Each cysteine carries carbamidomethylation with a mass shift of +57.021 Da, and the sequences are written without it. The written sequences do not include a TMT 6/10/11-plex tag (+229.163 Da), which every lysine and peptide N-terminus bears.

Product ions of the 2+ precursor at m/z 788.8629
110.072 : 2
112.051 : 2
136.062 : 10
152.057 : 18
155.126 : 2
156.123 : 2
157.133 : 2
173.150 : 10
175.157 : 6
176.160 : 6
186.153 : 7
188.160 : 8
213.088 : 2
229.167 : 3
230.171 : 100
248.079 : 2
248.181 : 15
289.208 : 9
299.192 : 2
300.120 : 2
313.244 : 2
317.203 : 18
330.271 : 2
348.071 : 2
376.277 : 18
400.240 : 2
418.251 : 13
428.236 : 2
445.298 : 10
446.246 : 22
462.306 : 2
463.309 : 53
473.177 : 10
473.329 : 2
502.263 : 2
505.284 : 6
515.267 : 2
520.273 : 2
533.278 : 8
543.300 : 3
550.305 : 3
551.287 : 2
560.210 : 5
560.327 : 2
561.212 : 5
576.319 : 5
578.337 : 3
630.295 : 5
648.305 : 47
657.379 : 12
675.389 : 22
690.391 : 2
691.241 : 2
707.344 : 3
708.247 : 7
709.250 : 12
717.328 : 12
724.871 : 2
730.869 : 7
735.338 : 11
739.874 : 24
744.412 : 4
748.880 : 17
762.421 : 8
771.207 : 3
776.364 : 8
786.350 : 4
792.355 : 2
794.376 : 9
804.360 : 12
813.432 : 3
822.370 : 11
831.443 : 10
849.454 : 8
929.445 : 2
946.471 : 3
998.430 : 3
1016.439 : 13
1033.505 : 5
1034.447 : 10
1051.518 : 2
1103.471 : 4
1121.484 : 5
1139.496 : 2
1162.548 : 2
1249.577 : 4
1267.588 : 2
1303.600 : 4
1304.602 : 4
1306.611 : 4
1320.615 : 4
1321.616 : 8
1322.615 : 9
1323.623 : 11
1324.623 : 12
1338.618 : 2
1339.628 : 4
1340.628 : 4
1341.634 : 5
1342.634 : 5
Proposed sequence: SESDSS[Phospho]PDSK [0.90] / SESDS[Phospho]SPDSK [0.05]
The site of the modification is ambiguous.
Modified residues: phosphorylation on S6 | Elemental formula: C55[13C]8H104N13[15N]2O29P | Theoretical neutral mass: 1575.7071 Da | Share of listed intensity explained: 56% | Cleavages seen: 9 of 9 | Taxon: Mus musculus
Interpreted peaks, taking the likeliest candidate: 230.171 whole tag; 463.309 y2; 648.305 b4; 739.874 precursor-H3PO4(2+); 675.389 y4; 446.246 b2; 376.277 y1; 317.203 b1; 1016.439 b8-H3PO4; 418.251 a2; 657.379 y4-H2O; 717.328 b5-H2O; 804.360 b6-H3PO4; 735.338 b5; 831.443 y6-H3PO4; 445.298 y2-H2O; 289.208 a1; 533.278 b3; 505.284 a3; 630.295 b4-H2O; 1033.505 y8-H3PO4; 744.412 y5-H3PO4; 1103.471 b9-H3PO4; 946.471 y7-H3PO4; 578.337 y3; 707.344 a5; 300.120 int(PDS); 1162.548 y9-H3PO4; 428.236 b2-H2O; 560.327 y3-H2O; 515.267 b3-H2O; 213.088 int(PD)

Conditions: Organism of origin: Mus musculus. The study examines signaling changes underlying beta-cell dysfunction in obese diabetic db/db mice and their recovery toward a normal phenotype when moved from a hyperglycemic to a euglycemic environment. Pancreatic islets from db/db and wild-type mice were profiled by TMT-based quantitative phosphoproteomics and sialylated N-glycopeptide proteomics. Islet proteins digested, TMT labeled, sequential TiO2 enrichment of phosphopeptides and formerly sialylated N-linked glycopeptides; LC-MS/MS on Orbitrap Fusion Lumos and Q Exactive HF. Sample details: strain: C57BL/6J; material: pancreatic islets.